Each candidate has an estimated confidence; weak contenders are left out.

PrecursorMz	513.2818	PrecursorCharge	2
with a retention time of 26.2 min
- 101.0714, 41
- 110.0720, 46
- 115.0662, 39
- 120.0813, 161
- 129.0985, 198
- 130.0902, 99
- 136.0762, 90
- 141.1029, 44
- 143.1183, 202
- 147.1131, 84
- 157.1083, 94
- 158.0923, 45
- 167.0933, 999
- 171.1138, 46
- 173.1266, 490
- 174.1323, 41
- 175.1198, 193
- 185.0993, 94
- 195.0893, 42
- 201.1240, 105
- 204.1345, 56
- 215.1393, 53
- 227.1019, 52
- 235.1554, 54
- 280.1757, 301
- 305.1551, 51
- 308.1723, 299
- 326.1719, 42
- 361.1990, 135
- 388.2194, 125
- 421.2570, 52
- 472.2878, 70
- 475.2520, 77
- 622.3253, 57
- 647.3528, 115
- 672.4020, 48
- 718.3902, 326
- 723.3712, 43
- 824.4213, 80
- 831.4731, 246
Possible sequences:
1. H(cam)LAPEVFR - fair
2. (cam)-HLAPEVFR - speculative
From protein: Actin-binding LIM protein 1 (ABLIM1, O14639); Protein positions: 743-750; Taxon: Homo sapiens
Peak labels for the leading candidate: 167.09 is a1, 718.39 is y6, 280.18 is a2, 308.17 is b2, 831.47 is y7, 175.12 is y1, 120.08 is imm F, 361.20 is b3-H2O, 647.35 is y5, 157.11 is y1-H2O, 227.10 is internal PE, 421.26 is y3, 110.07 is imm H, 158.09 is y1-NH3, 326.17 is internal PEV

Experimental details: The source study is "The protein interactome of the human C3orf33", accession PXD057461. Sample origin: Homo sapiens. The proteins had been digested by trypsin. MS/MS acquired on Q Exactive.